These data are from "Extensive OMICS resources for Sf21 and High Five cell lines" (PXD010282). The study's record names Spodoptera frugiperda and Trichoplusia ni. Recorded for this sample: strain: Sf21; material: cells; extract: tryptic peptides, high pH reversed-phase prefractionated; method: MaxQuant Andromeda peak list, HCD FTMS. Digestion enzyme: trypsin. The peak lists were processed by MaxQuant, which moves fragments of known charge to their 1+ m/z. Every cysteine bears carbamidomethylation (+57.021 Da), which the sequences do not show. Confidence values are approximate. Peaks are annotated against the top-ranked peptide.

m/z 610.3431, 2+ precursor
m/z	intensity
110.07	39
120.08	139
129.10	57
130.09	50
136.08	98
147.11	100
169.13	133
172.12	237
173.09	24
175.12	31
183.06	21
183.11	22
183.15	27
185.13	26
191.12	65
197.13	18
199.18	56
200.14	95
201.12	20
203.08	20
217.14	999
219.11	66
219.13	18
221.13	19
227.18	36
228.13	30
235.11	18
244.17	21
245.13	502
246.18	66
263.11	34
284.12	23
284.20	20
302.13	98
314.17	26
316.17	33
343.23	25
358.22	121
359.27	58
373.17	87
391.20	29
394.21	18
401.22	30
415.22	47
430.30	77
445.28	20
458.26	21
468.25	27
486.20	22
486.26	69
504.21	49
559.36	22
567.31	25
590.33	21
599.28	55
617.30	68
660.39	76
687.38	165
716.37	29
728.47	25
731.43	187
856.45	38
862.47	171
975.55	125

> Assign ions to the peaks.
147.11 is y1 +K; 246.18 is y2 +V; 359.27 is y3 +L; 430.30 is y4 +A; 660.39 is y6 +TE; 731.43 is y7 +A; 862.47 is y8 +M; 975.55 is y9 +L; 245.13 is b2 +ML; 358.22 is b3 +L; 129.10 is y1-H2O; 130.09 is y1-NH3; 217.14 is a2; 173.09 is internal-AT; 185.13 is internal-AL; 199.18 is internal-LL-CO; 203.08 is internal-MA; 227.18 is internal-LL; 284.12 is internal-ATE-H2O; 284.20 is internal-ALV; 302.13 is internal-ATE; 314.17 is internal-EAL; 316.17 is internal-LMA; 373.17 is internal-ATEA; 415.22 is internal-TEAL

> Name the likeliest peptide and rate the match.
  MLLMATEALVK - very high